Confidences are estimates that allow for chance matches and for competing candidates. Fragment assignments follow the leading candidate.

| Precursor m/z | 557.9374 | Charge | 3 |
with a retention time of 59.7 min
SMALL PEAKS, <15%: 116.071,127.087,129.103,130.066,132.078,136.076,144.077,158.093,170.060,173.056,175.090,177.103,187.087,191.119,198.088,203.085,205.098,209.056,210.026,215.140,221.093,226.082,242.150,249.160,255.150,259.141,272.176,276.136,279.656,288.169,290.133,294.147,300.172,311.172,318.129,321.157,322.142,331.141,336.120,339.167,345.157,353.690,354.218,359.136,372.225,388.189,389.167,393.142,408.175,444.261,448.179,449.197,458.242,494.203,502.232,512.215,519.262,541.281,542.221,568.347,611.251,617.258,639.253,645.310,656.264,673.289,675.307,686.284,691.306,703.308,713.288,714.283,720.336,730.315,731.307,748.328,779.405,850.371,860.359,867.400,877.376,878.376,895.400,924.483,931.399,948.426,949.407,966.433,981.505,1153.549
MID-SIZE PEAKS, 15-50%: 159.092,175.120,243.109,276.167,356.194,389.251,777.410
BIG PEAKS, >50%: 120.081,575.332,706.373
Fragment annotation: 120.081 = imm(F), 136.076 = imm(Y), 158.093 = y1-NH3, 159.092 = imm(W), 173.056 = internal-GD, 175.090 = internal-AM-CO, 175.120 = y1, 177.103 = internal-GF-CO, 203.085 = internal-AM, 205.098 = internal-GF, 215.140 = internal-IT, 221.093 = internal-YG, 226.082 = b2-NH3, 242.150 = internal-QL, 243.109 = b2, 259.141 = y2-NH3, 272.176 = internal-WI-CO, 276.136 = internal-GFA, 276.167 = y2, 279.656 = y4-NH3++, 288.169 = y4++, 290.133 = internal-MW-CO, 300.172 = internal-WI, 318.129 = internal-MW, 336.120 = internal-YGD, 339.167 = b3-NH3, 353.690 = y5++, 356.194 = b3, 372.225 = y3-NH3, 389.167 = internal-AMW, 389.251 = y3, 393.142 = internal-YGDG, 502.232 = b4-NH3, 519.262 = b4, 575.332 = y4, 673.289 = b6-H2O, 691.306 = b6, 706.373 = y5, 720.336 = a7, 730.315 = b7-H2O, 731.307 = b7-NH3, 748.328 = b7, 777.410 = y6, 867.400 = a8, 878.376 = b8-NH3, 895.400 = b8, 924.483 = y7, 948.426 = b9-H2O, 949.407 = b9-NH3, 966.433 = b9, 981.505 = y8, 1153.549 = y10
Likeliest peptide: NQLYGDGFAMWITR 99%
Mods: none | Formula: C76H110N20O21S | Monoisotopic mass: 1670.7875 Da | Mass error: +1.7 ppm | Explained intensity: 85% | Backbone bonds with an ion: 11 of 13 | Measured neutral mass: 1670.790 Da | Stretches of unproven order: N1-Q2, G5-D6

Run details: The specimen is from Fusarium graminearum. The study characterises heat shock-induced stress granule-like structures in the wheat pathogen Fusarium graminearum, using purification followed by RNA-seq and proteomics. Proteins in the stress granule-enriched fraction were compared with whole-cell lysate under heat shock to find putative stress granule components, such as the mRNA export factor FgYra1. The sample: extract: stress granule-enriched fraction. The digestion used trypsin. Acquisition instrument: Q Exactive.